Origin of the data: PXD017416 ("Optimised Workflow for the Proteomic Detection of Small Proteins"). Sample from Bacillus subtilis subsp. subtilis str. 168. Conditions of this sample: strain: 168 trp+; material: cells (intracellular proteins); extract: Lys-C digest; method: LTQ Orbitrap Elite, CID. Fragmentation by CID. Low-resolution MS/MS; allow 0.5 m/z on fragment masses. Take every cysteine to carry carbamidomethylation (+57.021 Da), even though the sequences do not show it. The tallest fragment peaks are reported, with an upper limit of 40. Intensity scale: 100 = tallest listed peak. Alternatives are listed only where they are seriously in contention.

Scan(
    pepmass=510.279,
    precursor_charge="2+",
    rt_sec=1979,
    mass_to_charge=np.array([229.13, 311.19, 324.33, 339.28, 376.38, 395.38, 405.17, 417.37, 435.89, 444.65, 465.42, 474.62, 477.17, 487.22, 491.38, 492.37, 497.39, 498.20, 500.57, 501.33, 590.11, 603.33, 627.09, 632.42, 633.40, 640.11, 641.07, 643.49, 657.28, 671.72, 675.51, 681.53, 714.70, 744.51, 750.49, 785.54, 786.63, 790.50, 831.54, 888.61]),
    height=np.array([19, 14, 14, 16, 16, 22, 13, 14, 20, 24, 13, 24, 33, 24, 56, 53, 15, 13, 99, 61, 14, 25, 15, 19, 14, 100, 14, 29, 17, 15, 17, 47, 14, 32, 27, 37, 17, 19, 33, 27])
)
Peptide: IRFPETSGI
Confidence in the match: 0.99
Mods: none
Explained intensity: 18%
From protein: Isocitrate dehydrogenase [NADP] (icd, P39126)
Protein positions: 179-187
Taxon: Bacillus subtilis
Precursor neutral mass: 1018.543 Da
Stretches of unproven order: I1-R2, P4-E5
What each peak is: 831.54 -> b(7), 744.51 -> b(6), 643.49 -> b(5), 888.61 -> b(8), 750.49 -> y(7), 603.33 -> y(6), 497.39 -> b(4)-NH3, 417.37 -> b(3)